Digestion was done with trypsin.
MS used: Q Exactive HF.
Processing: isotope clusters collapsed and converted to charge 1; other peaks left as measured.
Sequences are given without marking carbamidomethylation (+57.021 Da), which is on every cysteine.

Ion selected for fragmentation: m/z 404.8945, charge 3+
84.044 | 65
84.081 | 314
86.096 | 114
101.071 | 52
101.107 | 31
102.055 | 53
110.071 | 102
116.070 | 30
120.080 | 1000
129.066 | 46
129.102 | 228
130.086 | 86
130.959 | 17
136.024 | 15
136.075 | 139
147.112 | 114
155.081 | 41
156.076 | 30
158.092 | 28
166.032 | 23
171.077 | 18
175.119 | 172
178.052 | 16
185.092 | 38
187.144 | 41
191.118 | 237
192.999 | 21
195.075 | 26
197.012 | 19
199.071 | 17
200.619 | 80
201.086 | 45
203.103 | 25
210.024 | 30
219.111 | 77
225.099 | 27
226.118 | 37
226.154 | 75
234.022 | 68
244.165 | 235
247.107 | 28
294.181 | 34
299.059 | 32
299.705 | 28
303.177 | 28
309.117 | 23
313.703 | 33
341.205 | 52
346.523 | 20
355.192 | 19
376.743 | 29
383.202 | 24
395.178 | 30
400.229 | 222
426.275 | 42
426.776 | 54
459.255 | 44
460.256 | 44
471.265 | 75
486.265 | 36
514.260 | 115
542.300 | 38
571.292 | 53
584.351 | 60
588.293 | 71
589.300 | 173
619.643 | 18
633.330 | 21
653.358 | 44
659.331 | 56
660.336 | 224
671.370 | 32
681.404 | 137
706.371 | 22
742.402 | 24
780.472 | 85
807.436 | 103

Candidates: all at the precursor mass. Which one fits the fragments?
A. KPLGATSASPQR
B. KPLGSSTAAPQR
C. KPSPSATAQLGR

Answer: B
The counts of b and y ions that match are 5 for A, 9 for B and 2 for C.

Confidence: 99%
Identified fragments:
84.044 immonium Q-NH3
84.081 immonium K-NH3
86.096 immonium L/I
101.071 immonium Q
101.107 a1+
158.092 y1-NH3+
175.119 y1+
200.619 y3++
226.154 b2+
303.177 y2+
383.202 y3-NH3+
400.229 y3+
471.265 y4+
542.300 y5+
653.358 b7-H2O+
671.370 b7+
742.402 b8+